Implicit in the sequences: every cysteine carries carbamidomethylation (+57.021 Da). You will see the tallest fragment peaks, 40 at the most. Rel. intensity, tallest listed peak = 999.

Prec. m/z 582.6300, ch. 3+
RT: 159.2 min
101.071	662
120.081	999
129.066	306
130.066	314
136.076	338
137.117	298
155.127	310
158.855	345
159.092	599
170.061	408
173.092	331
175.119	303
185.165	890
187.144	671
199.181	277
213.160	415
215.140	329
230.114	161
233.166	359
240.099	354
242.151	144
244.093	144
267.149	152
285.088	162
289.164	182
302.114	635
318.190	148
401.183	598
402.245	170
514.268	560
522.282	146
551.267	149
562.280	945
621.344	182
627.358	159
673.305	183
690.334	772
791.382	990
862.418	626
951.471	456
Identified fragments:
791.382 y6
562.280 y4
185.165 internal-VL-CO
690.334 y5
101.071 Imm-Q
302.114 b2
862.418 y7
159.092 Imm-W
401.183 b3
514.268 b4
213.160 internal-VL
173.092 internal-AT
175.119 y1
673.305 y5-NH3
289.164 y2
402.245 y3
230.114 internal-TQ
627.358 b5
551.267 y9-NH3++
242.151 internal-IQ
Match: WDVLIQQATQCLNR as its M+1 isotope
Estimated confidence: very likely
Also possible: none found
Mods: only the fixed ones | Chemical formula: C75H121N23O23S | Calculated mass: 1743.8726 Da | Share of listed intensity explained: 59% | Backbone bonds with an ion: 11 of 13 | Neutral mass: 1744.868 Da (M+1 peak) | Order taken from the database: W1-D2

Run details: The sample under study is from Homo sapiens. Proteins were digested with trypsin. Fragmentation was done with HCD.